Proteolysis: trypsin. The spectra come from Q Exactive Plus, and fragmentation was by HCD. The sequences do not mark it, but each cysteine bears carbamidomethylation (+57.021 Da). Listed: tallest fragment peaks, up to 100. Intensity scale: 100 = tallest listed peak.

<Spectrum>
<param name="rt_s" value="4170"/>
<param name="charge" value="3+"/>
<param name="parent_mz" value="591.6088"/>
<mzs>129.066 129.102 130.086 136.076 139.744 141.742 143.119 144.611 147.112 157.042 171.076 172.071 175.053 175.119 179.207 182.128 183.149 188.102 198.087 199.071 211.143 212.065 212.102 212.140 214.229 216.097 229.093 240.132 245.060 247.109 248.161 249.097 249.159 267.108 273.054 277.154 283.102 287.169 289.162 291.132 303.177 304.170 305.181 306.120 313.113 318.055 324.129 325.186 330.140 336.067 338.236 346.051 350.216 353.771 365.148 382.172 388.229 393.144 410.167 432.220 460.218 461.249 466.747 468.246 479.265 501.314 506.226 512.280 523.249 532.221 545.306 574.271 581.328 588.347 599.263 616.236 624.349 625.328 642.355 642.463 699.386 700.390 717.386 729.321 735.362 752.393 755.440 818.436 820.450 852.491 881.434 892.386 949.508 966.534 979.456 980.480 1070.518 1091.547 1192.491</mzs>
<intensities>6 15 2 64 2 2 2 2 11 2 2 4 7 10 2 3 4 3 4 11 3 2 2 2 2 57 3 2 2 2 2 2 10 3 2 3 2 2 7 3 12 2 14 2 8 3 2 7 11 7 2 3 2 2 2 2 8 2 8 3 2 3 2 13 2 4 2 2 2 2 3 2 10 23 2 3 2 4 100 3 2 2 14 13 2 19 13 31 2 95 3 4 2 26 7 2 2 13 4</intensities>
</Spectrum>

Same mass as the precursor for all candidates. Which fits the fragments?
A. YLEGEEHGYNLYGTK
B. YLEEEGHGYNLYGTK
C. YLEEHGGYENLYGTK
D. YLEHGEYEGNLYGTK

Answer: D
The number of matched b and y ions is 7 for A, 7 for B, 8 for C and 11 for D.

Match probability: 99%
Fragment assignments:
129.102,y(1)-H2O+
130.086,y(1)-NH3+
136.076,immonium Y
147.112,y(1)+
248.161,y(2)+
249.159,a(2)+
277.154,b(2)+
287.169,y(3)-H2O+
305.181,y(3)+
306.120,internal EHG-H2O
324.129,internal EHG
432.220,y(8)-H2O++
468.246,y(4)+
581.328,y(5)+
729.321,b(6)+
735.362,y(7)-NH3+
752.393,y(7)+
881.434,y(8)+
892.386,b(7)+
1192.491,b(10)+